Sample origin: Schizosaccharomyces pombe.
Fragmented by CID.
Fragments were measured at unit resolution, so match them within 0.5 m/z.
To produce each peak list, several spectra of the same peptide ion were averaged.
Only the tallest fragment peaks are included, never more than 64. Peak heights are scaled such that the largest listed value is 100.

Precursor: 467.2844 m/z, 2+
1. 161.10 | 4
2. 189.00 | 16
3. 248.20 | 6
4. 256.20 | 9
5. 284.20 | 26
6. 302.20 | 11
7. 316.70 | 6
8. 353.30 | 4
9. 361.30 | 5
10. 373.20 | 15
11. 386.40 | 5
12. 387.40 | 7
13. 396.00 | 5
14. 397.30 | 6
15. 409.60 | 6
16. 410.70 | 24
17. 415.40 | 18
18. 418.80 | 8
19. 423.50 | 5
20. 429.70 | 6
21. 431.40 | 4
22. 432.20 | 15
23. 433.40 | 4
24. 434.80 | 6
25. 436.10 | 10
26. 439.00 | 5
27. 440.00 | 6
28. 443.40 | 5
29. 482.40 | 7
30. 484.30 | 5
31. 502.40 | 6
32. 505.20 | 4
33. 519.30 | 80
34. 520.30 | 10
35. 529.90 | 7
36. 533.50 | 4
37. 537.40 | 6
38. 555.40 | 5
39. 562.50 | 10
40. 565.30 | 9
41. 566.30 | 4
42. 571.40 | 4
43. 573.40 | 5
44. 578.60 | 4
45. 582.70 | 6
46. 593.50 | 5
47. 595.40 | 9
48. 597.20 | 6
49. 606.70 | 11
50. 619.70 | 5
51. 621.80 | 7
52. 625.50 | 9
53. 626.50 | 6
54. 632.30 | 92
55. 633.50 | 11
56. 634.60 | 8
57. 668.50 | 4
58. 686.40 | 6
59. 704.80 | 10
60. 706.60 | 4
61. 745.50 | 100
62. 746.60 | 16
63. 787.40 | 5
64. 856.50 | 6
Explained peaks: 161.10: a2+; 189.00: b2+; 248.20: y2+; 284.20: b3-H2O+; 302.20: b3+; 361.30: y3+; 373.20: y7++; 397.30: b4-H2O+; 432.20: y4+; 433.40: y4+ 13C; 484.30: b5-H2O+; 519.30: y5+; 520.30: y5+ 13C; 555.40: b6-H2O+; 573.40: b6+; 632.30: y6+; 668.50: b7-H2O+; 686.40: b7+; 745.50: y7+; 746.60: y7+ 13C; 787.40: b8+
Best match: STLLSAITK (near certain)
Modifications: none | Calculated monoisotopic mass: 932.5542 Da | Share of listed intensity explained: 58% | Bonds covered: 7 of 8 | Protein match: GTP-binding protein 1 (gtp1, P32235) | Residues: 76-84 | Stretches of unproven order: S1-T2